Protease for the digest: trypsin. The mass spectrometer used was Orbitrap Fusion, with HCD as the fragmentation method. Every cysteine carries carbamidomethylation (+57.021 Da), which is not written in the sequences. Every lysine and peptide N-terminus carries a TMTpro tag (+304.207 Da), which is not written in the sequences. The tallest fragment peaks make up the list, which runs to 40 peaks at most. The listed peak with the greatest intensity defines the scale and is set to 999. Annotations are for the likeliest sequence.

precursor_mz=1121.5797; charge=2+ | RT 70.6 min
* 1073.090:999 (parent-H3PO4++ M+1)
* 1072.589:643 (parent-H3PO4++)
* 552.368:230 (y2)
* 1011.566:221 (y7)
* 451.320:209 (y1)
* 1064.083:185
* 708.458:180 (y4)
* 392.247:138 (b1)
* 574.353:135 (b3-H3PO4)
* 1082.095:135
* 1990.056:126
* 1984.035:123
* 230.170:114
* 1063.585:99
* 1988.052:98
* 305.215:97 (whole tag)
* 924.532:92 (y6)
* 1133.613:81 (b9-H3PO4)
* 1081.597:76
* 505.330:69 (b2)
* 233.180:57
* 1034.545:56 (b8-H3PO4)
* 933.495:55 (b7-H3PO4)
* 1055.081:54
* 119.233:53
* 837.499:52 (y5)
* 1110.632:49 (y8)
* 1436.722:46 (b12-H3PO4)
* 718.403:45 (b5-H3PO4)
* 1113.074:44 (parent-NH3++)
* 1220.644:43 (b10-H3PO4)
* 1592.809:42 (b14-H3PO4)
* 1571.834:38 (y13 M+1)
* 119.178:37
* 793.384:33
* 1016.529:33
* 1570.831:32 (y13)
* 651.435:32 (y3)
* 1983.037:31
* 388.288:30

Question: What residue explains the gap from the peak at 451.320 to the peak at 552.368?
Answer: Delta = 101.048; match: threonine (T) (residue mass 101.048).

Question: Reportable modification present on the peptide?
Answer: Yes. Modification(s): phosphorylation on S3.

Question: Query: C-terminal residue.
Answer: K = lysine.

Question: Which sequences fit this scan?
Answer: SLS[+79.9663]GSTNTVSSEGVTK
Chance of being right: 90%
Not ruled out: SLSGS[+79.9663]TNTVSSEGVTK (5%)

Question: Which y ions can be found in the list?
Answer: y1, y2, y3, y4, y5, y6, y7, y8 and y13.

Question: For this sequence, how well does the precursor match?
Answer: That is an error of +2.8 ppm, since the calculated m/z is 1121.5766.

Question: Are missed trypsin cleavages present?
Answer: Missed cleavages: none.